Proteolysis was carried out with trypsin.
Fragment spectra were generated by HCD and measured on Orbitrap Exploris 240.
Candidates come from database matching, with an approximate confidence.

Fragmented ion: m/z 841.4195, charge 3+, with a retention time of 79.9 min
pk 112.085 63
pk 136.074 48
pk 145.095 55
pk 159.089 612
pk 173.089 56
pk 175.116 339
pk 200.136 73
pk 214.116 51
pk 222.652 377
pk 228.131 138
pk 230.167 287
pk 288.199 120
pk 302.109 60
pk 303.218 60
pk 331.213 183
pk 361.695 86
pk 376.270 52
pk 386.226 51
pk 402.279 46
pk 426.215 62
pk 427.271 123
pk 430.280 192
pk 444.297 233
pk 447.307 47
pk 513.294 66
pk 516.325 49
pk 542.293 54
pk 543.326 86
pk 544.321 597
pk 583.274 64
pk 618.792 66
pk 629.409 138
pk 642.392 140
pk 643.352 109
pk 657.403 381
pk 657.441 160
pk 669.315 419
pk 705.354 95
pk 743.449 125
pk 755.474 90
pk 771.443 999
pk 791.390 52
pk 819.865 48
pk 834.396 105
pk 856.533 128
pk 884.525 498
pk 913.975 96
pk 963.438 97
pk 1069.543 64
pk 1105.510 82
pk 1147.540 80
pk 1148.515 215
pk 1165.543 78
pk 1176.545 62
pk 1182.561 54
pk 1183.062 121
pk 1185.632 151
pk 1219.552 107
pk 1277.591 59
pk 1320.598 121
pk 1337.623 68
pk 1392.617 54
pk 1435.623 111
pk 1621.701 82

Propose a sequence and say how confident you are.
{"(tmt)-TVNLNLWDTAGQEEYDRLR": "99%"}

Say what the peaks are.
{"771.44": "b5", "159.09": "imm. W", "544.32": "b3", "884.53": "b6", "669.32": "y11++", "657.40": "b4", "222.65": "y3++", "175.12": "y1", "230.17": "tag ion", "444.30": "y3", "1148.52": "y9-NH3", "430.28": "b2", "331.21": "b1", "1185.63": "b8", "228.13": "NL internal", "629.41": "a4", "856.53": "a6", "743.45": "a5", "427.27": "y3-NH3", "1320.60": "y11-NH3", "288.20": "y2", "1435.62": "y12-NH3", "1219.55": "y10-NH3", "834.40": "y6-NH3", "963.44": "y7-NH3", "705.35": "y5-NH3", "361.70": "y5++", "1621.70": "y13-NH3", "1147.54": "y9-H2O", "1165.54": "y9", "200.14": "NL-CO internal", "1337.62": "y11", "618.79": "y10++", "583.27": "y9++", "112.09": "imm. R-NH3", "426.22": "y6++", "302.11": "WD internal", "303.22": "a1", "173.09": "TA internal", "145.10": "TA-CO internal", "542.29": "y4-NH3", "214.12": "VN internal", "516.33": "a3", "819.87": "y13++", "136.07": "imm. Y"}

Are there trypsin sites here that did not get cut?
1, on the C-terminal side of R17.

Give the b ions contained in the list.
b1, b2, b3, b4, b5, b6 and b8.